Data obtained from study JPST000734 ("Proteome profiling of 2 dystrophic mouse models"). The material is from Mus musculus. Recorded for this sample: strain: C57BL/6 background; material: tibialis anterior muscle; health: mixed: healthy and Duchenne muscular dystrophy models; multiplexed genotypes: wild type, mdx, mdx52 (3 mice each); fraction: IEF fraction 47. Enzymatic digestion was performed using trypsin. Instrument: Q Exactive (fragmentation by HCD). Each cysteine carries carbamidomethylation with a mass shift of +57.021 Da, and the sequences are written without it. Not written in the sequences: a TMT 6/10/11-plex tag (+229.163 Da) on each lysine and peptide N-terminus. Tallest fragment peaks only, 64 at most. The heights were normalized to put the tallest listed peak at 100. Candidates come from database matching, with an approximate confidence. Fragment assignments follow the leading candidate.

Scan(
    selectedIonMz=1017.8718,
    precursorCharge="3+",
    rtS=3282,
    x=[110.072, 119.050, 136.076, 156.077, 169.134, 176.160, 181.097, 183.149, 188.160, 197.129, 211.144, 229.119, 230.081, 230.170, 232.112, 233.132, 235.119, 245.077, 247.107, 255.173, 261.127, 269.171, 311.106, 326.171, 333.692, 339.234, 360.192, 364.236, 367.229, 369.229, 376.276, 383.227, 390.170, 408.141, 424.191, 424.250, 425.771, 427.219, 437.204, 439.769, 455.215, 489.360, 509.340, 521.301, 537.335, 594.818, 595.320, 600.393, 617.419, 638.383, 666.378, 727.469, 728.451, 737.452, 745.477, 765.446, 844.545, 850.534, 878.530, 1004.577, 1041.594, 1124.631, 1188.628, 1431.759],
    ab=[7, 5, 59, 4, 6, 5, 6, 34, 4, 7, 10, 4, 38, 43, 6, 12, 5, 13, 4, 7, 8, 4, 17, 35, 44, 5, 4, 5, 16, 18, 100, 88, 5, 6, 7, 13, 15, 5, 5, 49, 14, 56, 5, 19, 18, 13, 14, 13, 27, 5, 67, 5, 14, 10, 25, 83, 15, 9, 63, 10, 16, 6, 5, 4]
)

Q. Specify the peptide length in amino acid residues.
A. Residue count: 21.

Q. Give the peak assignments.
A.
ion	m/z
y1	376.276
y2	489.360
y3	617.419
y4	745.477
y5	844.545
y6	1004.577
b1	367.229
b2	424.250
b3	537.335
b3++	269.171
b4	666.378
b4++	333.692
b5	765.446
b5++	383.227
b6	878.530
b6++	439.769
b7	1041.594
b7++	521.301
b8	1188.628
b8++	594.818
y3-NH3	600.393
y4-H2O	727.469
y4-NH3	728.451
b8-CH4SO	1124.631
a1	339.234
a3	509.340
a4	638.383
a5	737.452
a6	850.534
int. PI-CO	183.149
int. PI	211.144
int. EV	229.119
int. M[+15.9949]I-CO	233.132
int. DE	245.077
int. M[+15.9949]I	261.127
int. YM[+15.9949]	311.106
int. PID	326.171
int. M[+15.9949]IE	390.170
int. DEY	408.141
int. IYM[+15.9949]	424.191
int. EPID	455.215
imm H	110.072
imm Y	136.076
tag ion	230.170
b8++ iso1	595.320

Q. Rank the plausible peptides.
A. HGLEVIYM[+15.9949]IEPIDEYCVQQLK
Estimated probability: 99%

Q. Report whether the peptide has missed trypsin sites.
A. Zero.

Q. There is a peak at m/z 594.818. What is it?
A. That peak, m/z 594.818, is b8++: the first 8 residues (HGLEVIYM), charge 2+.